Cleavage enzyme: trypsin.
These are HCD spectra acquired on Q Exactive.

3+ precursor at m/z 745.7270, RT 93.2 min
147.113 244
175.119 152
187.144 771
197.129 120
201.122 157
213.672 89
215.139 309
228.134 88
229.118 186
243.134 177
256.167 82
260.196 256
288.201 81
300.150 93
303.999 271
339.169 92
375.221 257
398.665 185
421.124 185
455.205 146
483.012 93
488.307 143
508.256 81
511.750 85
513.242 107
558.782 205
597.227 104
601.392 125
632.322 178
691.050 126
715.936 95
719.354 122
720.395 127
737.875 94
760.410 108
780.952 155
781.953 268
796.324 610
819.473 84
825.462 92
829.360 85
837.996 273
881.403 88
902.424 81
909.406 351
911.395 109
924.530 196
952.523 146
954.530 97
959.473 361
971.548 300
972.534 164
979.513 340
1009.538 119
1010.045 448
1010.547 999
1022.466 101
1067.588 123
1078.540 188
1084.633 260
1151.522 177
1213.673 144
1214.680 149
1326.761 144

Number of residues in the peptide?
The peptide is 20 residues long.

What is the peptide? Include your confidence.
GGHETDAQILELNQQLLDLK
ID confidence: 99%

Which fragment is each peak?
147.113  y1
260.196  y2
375.221  y3
398.665  b8²⁺
455.205  b9²⁺
488.307  y4
511.750  b10²⁺
597.227  b6
601.392  y5
796.324  b8
909.406  b9
954.530  y8-NH3
971.548  y8
1084.633  y9
1151.522  b11
1213.673  y10
1214.680  y10 iso1
1326.761  y11